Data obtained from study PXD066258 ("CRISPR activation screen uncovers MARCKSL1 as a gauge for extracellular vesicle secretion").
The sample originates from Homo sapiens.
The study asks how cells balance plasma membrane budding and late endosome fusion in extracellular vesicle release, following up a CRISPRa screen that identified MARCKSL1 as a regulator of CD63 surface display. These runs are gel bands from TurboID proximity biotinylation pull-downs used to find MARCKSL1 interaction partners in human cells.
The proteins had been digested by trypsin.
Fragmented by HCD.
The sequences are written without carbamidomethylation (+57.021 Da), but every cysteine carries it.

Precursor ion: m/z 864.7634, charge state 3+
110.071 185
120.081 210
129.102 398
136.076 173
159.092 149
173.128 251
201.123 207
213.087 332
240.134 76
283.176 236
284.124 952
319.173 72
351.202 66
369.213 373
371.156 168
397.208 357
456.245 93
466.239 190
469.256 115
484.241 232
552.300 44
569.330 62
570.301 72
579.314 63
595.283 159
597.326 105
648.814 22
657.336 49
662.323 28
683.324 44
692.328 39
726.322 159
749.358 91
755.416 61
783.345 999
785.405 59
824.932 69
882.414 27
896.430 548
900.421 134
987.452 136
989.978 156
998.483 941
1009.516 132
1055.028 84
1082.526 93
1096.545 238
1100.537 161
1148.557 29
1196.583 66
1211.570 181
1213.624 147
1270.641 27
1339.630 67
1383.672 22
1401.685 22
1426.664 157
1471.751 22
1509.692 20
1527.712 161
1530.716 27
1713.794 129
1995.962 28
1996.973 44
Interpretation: LSPDAIPGKWTSQDSLLGMEFSGR
ID confidence: 0.99
Modifications: none
Theoretical neutral mass: 2591.2690 Da
Precursor mass error: -0.2 ppm
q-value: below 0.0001
From protein: Fatty acid synthase (FASN, P49327)
Residues: 1583-1606
Species: Homo sapiens
Observed mass: 2591.268 Da
Order not shown by the fragments: L1-S2, P3-A5, P7-K9, S22-R24
Fragment annotation:
- y7+, 783.345
- internal PDA, 284.124
- y18++, 998.483
- y8+, 896.430
- internal PDAI, 397.208
- internal PD, 213.087
- a2+, 173.128
- y10+, 1096.545
- internal PGK, 283.176
- b5+, 484.241
- imm. F, 120.081
- b2+, 201.123
- y4+, 466.239
- y11+, 1211.570
- internal SPDA, 371.156
- y14+, 1527.712
- y5+, 595.283
- y6+, 726.322
- y13+, 1426.664
- y18-NH3++, 989.978
- imm. W, 159.092
- y9+, 1009.516
- y15+, 1713.794
- internal PGKW, 469.256
- b6+, 597.326
- a5+, 456.245
- y19++, 1055.028
- internal PGKWT, 570.301
- y3+, 319.173
- y12+, 1339.630
- y22++, 1196.583
- b6-H2O+, 579.314
- a6+, 569.330
- internal PGKWTS, 657.336
- y18+ 13C, 1996.973
- y18+, 1995.962
- y14-H2O+, 1509.692